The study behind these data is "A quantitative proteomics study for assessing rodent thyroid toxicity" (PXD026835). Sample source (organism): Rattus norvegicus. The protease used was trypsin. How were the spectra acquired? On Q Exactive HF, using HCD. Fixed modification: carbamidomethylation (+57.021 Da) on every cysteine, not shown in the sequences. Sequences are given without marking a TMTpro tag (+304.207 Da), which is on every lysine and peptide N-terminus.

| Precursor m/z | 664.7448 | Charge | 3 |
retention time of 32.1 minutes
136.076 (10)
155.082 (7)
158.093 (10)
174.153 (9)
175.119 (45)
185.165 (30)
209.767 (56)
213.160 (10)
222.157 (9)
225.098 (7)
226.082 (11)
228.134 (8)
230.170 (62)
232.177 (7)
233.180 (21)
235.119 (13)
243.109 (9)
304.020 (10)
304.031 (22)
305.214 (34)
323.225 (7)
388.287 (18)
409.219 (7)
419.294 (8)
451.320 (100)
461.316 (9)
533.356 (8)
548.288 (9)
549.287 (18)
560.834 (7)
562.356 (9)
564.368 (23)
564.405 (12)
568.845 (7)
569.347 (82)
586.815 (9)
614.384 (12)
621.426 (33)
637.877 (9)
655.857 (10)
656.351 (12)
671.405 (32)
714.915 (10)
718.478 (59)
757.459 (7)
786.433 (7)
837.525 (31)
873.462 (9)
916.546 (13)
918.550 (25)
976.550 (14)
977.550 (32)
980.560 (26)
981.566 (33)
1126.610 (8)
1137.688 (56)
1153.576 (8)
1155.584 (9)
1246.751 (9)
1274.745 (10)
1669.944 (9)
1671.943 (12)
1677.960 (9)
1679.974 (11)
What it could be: {"RKEDHPGIK": "99%"}
PTMs: only the fixed ones; Chemical formula: C70[13C]21H153N19[15N]6O23; Monoisotopic mass: 1991.2098 Da; Precursor error: +1.4 ppm; Bond coverage: 6 of 8; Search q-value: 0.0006; Organism: Rattus norvegicus; Order taken from the database: K2-D4
Ions assigned: 305.214 -> tag ion, 451.320 -> y1+, 461.316 -> b1+, 560.834 -> b4-NH3++, 564.405 -> y2+, 569.347 -> b4++, 621.426 -> y3+, 637.877 -> b5++, 714.915 -> b7++, 718.478 -> y4+, 757.459 -> y8-H2O++, 1137.688 -> b4+, 1246.751 -> a5+, 1274.745 -> b5+